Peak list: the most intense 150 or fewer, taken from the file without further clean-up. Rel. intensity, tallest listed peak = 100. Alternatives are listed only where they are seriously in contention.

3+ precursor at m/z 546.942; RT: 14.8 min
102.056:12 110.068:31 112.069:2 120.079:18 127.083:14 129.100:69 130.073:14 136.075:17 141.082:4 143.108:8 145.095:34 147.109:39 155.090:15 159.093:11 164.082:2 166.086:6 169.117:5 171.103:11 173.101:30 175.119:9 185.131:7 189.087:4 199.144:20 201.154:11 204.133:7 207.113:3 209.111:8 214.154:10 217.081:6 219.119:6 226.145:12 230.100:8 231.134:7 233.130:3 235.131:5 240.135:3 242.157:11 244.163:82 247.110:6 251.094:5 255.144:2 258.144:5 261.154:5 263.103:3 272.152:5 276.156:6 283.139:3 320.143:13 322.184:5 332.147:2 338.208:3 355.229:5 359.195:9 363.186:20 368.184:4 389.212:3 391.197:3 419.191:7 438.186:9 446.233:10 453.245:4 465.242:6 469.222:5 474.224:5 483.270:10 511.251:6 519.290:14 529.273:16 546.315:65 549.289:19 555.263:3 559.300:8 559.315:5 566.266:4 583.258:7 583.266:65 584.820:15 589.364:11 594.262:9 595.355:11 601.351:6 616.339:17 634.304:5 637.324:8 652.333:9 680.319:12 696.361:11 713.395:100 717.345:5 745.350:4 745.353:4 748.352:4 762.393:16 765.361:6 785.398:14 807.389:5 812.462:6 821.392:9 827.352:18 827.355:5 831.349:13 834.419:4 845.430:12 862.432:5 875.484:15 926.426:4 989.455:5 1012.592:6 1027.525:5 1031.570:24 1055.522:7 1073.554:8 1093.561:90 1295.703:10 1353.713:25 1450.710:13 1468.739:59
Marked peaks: {"204.13": "y2", "261.15": "y3", "389.21": "y4", "446.23": "y5", "559.32": "y6", "616.34": "y7", "713.40": "y8", "812.46": "y9", "322.18": "b3", "469.22": "b4", "583.27": "b5", "680.32": "b6", "827.36": "b7", "926.43": "b8", "696.36": "y8-NH3", "332.15": "b6-NH3²⁺"}
Best match: AHLM[+15.9949]NPM[+15.9949]VPGLGQGGK
Confidence: 0.99
Molecular formula: C69H115N21O21S2; Calculated mass: 1637.8018 Da; Explained intensity: 17%; Measured neutral mass: 1637.804 Da

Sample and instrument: Cleaved with trypsin.